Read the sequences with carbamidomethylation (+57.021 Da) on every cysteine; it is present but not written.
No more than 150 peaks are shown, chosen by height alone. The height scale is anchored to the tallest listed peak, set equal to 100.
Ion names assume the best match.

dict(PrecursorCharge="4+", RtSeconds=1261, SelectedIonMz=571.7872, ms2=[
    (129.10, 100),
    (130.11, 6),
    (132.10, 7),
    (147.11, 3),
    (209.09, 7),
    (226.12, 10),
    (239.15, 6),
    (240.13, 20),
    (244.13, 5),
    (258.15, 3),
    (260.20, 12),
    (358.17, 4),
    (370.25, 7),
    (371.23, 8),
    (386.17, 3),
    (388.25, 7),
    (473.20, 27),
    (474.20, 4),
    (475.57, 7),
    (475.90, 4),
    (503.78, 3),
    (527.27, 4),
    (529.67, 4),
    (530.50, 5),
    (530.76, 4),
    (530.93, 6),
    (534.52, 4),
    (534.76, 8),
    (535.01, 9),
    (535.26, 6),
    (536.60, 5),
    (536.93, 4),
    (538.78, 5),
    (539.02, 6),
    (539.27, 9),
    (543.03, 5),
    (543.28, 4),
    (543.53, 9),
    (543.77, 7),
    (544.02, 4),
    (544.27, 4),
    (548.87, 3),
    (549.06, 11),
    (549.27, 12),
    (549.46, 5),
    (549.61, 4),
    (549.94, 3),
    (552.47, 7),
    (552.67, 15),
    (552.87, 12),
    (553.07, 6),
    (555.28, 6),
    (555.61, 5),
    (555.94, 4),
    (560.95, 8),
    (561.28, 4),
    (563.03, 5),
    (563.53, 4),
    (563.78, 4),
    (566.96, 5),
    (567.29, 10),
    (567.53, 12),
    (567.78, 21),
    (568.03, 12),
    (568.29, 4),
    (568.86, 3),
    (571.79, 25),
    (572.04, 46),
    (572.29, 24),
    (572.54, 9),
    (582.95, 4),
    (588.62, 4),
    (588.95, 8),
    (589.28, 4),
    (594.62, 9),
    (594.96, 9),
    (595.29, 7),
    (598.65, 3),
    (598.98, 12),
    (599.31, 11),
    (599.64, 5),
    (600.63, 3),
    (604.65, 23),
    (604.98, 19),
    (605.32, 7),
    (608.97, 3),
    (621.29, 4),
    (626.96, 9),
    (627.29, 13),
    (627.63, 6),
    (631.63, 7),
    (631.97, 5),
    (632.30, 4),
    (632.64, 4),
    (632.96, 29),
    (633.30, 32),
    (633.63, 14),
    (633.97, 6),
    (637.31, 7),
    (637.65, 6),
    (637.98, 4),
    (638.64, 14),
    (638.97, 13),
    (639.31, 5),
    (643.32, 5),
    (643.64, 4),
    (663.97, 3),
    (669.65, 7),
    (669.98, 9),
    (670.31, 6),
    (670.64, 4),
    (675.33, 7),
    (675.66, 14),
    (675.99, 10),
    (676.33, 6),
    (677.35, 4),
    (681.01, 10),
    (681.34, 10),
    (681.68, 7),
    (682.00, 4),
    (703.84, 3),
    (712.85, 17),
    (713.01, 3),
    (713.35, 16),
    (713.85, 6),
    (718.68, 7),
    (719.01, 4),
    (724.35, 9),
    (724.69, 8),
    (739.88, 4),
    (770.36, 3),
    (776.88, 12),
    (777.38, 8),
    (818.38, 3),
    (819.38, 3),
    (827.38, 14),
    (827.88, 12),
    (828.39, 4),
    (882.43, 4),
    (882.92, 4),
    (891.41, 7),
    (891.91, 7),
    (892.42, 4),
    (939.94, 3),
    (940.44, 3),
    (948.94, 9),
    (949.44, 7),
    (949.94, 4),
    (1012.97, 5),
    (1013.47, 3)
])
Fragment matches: {"132.10": "y1 +L", "260.20": "y2 +K", "388.25": "y3 +Q", "677.35": "y6 +SSD", "567.78": "y10^2", "566.96": "y14^3", "604.65": "y15^3 +I", "681.01": "y17^3 +ND", "543.03": "y18^4 +K", "244.13": "b2 +DK", "358.17": "b3 +N", "473.20": "b4 +D", "739.88": "b12^2", "536.60": "b13^3 +E", "594.62": "b15^3 +SS", "948.94": "b16^2 +D", "632.96": "b16^3", "1012.97": "b17^2 +Q", "675.66": "b17^3", "370.25": "y3-H2O", "371.23": "y3-NH3", "226.12": "b2-H2O", "882.43": "b15-H2O^2", "939.94": "b16-H2O^2", "567.29": "p-H2O^4", "567.53": "p-NH3^4", "571.79": "p^4", "474.20": "b4 isotope", "536.93": "b13^3 isotope", "543.28": "y18^4 isotope", "568.29": "y10^2 isotope", "572.04": "p^4 isotope", "572.29": "p^4 2nd isotope", "572.54": "p^4 3rd isotope", "594.96": "b15^3 isotope", "595.29": "b15^3 2nd isotope", "604.98": "y15^3 isotope", "605.32": "y15^3 2nd isotope", "633.30": "b16^3 isotope", "633.63": "b16^3 2nd isotope", "633.97": "b16^3 3rd isotope", "675.99": "b17^3 isotope", "676.33": "b17^3 2nd isotope", "681.34": "y17^3 isotope", "681.68": "y17^3 2nd isotope", "940.44": "b16-H2O^2 isotope", "949.44": "b16^2 isotope", "949.94": "b16^2 2nd isotope", "1013.47": "b17^2 isotope"}
Ranking:
1) DKNDIRHDRAEKESSDQKL (prob. 0.99)
Modifications: none | Calculated mass: 2283.1203 Da | Bond coverage: 12 of 18 | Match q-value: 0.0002 | Protein: Uncharacterized protein LOC113496134 (LOC113496134, A0A7E5VRY9) | Measured neutral mass: 2283.120 Da | Order not shown by the fragments: R6-R9, A10-K12

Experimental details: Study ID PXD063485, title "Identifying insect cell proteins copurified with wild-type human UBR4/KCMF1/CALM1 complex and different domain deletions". Source organism: Trichoplusia ni. Sample conditions: strain: High Five cells; material: purified recombinant human UBR4/KCMF1/CALM1 complex with copurified insect proteins; extract: HisTrap affinity and size-exclusion purification. enzyme=Asp-N. Measured on Orbitrap Exploris 480 (HCD).